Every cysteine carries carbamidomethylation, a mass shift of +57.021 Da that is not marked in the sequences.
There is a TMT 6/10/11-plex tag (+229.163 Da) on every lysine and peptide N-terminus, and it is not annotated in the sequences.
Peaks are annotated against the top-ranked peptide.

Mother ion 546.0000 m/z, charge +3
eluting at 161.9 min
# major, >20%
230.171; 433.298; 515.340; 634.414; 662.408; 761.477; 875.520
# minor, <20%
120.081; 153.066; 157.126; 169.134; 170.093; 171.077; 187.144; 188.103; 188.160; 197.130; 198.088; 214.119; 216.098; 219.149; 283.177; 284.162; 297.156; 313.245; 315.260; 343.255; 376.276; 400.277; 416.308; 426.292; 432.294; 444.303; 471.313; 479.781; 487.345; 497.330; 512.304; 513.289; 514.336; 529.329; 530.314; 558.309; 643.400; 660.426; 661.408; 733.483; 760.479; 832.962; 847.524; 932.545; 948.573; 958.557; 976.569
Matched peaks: y1 = 376.276; y2 = 433.298; y4 = 660.426; b1 = 343.255; b2 = 444.303; b3 = 515.340; b4 = 662.408; b5 = 761.477; b6 = 875.520; b7 = 976.569; y3-H2O = 529.329; y3-NH3 = 530.314; y4-NH3 = 643.400; b2-H2O = 426.292; b3-H2O = 497.330; b7-H2O = 958.557; a1 = 315.260; a2 = 416.308; a3 = 487.345; a4 = 634.414; a5 = 733.483; a6 = 847.524; a7 = 948.573; internal-NT-CO = 188.103; internal-NT-H2O = 198.088; internal-VN = 214.119; internal-NT = 216.098; immonium F = 120.081; intact tag = 230.171
Rank 1: LTAFVNTLNGK (confidence 0.99)
Modified residues: only the fixed ones
Error: +1.2 ppm
Bonds covered: 9 of 10
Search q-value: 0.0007
Measured neutral mass: 1634.978 Da

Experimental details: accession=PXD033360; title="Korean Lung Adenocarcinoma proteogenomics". The sample was sourced from Homo sapiens. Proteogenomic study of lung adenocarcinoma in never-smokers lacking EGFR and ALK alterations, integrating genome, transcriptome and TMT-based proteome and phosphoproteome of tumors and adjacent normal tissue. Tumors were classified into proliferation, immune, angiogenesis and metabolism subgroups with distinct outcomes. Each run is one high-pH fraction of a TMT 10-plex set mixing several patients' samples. Recorded for this sample: material: lung tissue; clinical group: never-smoker lung adenocarcinoma without EGFR or ALK alteration; extract: tryptic peptides, high-pH reversed-phase fraction, global proteome; fraction: 8. Digestion of the proteins employed trypsin. How were the spectra acquired? On Q Exactive, using HCD.